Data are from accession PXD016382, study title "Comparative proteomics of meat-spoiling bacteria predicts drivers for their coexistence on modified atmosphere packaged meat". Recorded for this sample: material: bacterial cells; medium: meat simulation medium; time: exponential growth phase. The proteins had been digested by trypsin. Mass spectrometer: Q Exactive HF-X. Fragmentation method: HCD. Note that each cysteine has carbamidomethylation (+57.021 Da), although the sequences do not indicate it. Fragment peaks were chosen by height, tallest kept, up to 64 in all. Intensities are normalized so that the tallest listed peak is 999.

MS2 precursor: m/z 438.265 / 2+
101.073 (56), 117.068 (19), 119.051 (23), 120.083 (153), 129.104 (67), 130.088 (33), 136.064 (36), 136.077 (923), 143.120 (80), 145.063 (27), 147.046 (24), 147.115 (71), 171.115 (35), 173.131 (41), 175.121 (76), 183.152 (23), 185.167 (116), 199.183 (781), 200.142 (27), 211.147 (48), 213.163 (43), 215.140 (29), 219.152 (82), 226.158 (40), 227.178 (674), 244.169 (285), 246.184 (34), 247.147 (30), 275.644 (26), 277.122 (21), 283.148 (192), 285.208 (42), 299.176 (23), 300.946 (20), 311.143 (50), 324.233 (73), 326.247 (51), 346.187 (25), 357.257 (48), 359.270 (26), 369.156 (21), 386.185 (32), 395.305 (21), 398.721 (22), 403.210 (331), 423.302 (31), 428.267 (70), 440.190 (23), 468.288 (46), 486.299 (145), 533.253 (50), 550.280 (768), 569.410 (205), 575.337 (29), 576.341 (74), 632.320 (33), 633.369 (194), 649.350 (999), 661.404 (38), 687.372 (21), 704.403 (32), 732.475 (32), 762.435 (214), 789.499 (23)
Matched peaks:
ion	m/z
immonium F	120.083
y1	175.121
internal LV-CO	185.167
a2	199.183
internal LV	213.163
internal VF-CO	219.152
b2	227.178
internal VF	247.147
y5 2+	275.644
b3	326.247
y3	346.187
y4-NH3	386.185
y4	403.210
y5-NH3	533.253
y5	550.280
y6-NH3	632.320
y6	649.350
y7	762.435
Sequence: ILVFGGNR (0.99)
PTMs: none
Chemical formula: C40H66N12O10
Monoisotopic mass: 874.5025 Da
Matched intensity: 57%
Organism: Carnobacterium maltaromaticum
Another precursor seems to contribute: SGYPLLVK, 2+, precursor 438.77. Ions: b2 145.063, y1 147.115, y2 246.184, y3 359.270, y5 569.410, y6 732.475, y7 789.499